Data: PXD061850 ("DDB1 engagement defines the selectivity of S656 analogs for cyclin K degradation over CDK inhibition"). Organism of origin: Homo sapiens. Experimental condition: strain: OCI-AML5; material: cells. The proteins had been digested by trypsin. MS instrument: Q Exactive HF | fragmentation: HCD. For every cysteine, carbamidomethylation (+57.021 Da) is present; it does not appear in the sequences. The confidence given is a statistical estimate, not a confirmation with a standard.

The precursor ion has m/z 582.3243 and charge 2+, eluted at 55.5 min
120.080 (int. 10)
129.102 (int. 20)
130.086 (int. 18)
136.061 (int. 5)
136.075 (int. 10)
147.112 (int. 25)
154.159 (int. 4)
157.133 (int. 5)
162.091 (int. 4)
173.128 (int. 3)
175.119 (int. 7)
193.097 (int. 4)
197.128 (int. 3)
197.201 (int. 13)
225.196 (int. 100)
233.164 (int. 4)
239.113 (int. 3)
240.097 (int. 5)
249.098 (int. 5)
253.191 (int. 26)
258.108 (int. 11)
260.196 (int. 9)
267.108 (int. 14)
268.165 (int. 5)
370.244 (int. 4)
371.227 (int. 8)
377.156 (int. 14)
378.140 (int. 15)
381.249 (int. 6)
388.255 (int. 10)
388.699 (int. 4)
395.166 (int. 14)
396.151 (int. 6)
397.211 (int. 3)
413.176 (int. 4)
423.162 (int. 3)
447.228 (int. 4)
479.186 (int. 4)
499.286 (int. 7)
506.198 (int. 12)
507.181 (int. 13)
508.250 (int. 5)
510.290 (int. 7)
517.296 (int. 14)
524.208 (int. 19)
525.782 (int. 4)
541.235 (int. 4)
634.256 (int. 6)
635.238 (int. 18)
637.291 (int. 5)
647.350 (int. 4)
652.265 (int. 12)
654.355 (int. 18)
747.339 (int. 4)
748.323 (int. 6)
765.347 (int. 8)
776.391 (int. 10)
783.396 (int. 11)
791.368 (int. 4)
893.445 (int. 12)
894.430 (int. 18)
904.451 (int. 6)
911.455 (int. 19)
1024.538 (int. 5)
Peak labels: 129.102 is y1-H2O, 130.086 is y1-NH3, 147.112 is y1, 225.196 is a2, 239.113 is int(EH-CO), 240.097 is int(QE-H2O), 249.098 is int(EH-H2O), 253.191 is b2, 258.108 is int(QE), 260.196 is y2, 267.108 is int(EH), 370.244 is y3-H2O, 371.227 is y3-NH3, 377.156 is int(QEH-H2O), 378.140 is int(EHE-H2O), 381.249 is b3, 388.255 is y3, 388.699 is b6^2+, 395.166 is int(QEH), 396.151 is int(EHE), 447.228 is y7-H2O^2+, 499.286 is y4-H2O, 508.250 is int(LQEH), 510.290 is b4, 517.296 is y4, 524.208 is int(QEHE), 647.350 is b5, 654.355 is y5, 776.391 is b6, 783.396 is y6, 893.445 is y7-H2O, 894.430 is y7-NH3, 904.451 is b7, 911.455 is y7, 1024.538 is y8
Call: [+26.0157]-ILQEHEQIK, probability 85%; other, probability 15%
Calculated mass: 1162.6346 Da
Share of listed intensity explained: 72%
Cleavages seen: 8 of 8
Precursor neutral mass: 1162.634 Da
Order not fixed by the main ion series: none